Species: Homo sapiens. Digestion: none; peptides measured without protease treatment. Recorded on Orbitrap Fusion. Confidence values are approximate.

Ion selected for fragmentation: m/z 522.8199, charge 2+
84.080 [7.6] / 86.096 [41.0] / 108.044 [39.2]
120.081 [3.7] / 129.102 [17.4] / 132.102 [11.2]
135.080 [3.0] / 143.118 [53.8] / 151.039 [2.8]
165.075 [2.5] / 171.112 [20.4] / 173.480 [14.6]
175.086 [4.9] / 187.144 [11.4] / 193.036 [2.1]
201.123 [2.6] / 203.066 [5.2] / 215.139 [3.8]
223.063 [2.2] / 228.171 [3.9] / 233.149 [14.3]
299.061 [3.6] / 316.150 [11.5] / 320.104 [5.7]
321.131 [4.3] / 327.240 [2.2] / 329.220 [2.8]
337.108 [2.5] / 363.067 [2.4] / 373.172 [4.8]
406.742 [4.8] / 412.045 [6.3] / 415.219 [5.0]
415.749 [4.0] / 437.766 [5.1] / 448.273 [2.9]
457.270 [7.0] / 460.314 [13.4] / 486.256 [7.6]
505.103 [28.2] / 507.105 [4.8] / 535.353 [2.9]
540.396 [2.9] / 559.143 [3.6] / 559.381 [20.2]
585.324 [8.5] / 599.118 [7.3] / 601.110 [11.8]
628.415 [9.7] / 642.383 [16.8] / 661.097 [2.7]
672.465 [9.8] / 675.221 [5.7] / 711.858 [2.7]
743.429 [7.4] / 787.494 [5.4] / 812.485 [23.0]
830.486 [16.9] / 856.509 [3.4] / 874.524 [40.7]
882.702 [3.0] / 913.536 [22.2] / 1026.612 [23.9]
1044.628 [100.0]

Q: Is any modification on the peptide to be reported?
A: Modifications to report: none.

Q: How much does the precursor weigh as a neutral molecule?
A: It is 1043.625 Da, since (m/z − 1.00728) × 2 gives that value.

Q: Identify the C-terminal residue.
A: It is leucine or isoleucine (L/I).

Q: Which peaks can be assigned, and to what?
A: [(132.102, "y1"), (233.149, "y2"), (460.314, "y4"), (559.381, "y5"), (672.465, "y6"), (787.494, "y7"), (874.524, "y8"), (437.766, "y8 2+"), (171.112, "b2"), (373.172, "b4"), (486.256, "b5"), (585.324, "b6"), (812.485, "b8"), (913.536, "b9"), (457.270, "b9 2+"), (215.139, "y2-H2O"), (856.509, "y8-H2O"), (143.118, "a2"), (1044.628, "precursor"), (201.123, "int(IS)"), (203.066, "int(SD)"), (228.171, "int(VK)"), (316.150, "int(ISD)"), (327.240, "int(VKV)"), (329.220, "int(KVT)"), (415.219, "int(SDLV)"), (84.080, "immonium K-NH3"), (86.096, "immonium L/I")]

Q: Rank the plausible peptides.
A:
1. GISDLVKVTL [very high, 99%]

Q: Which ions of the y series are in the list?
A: y1, y2, y4, y5, y6, y7 and y8.

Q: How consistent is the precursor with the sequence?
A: The theoretical m/z is 522.8186, which gives an error of +2.5 ppm.